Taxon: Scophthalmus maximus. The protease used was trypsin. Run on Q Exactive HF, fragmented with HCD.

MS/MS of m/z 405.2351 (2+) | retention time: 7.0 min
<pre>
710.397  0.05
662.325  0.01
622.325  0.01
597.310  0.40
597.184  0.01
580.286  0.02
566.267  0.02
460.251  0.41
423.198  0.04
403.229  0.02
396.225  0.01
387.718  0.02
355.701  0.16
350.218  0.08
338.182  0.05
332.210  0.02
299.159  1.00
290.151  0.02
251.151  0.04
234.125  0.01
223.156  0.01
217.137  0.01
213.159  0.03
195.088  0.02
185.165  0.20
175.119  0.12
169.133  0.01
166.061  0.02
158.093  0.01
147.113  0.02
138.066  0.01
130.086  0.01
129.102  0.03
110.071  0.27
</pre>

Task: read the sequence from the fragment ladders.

Precursor m/z 405.2351, charge 2+, neutral mass 808.456 Da.

y-ion ladder, read starting at the C-terminus, from H2O plus a proton (19.018):
y1 175.119: +156.101 = R
y3 403.229: +228.110 = perhaps D + L/I, or E + V, or M + P (order unknown)
y4 460.251: +57.022 = G
y5 597.310: +137.059 = H
y6 710.397: +113.087 = L/I
From the final y ion to the whole peptide (MH+): 99.07 = V

b series, N-terminal residue first, counted from a proton (1.007):
b2 213.159: +212.152 = perhaps L/I + V (order unknown)
b3 350.218: +137.059 = H

Together the steps give VLHG[228.110]R, with each open stretch written as its mass. L is written for L/I.

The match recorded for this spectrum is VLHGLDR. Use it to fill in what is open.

228.110 = LD (calculated 228.111)
Peptide mass: 808.456 Da (calculated).

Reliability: 0.99
Marked peaks: 299.159 y(5)++, 460.251 y(4), 597.310 y(5), 110.071 imm(H), 185.165 a(2), 355.701 y(6)++, 175.119 y(1), 350.218 b(3), 710.397 y(6), 251.151 LH internal, 423.198 HGLD internal, 213.159 b(2), 195.088 HG internal, 332.210 b(3)-H2O, 403.229 y(3), 580.286 y(5)-NH3, 396.225 prec-H2O++, 158.093 y(1)-NH3, 223.156 LH-CO internal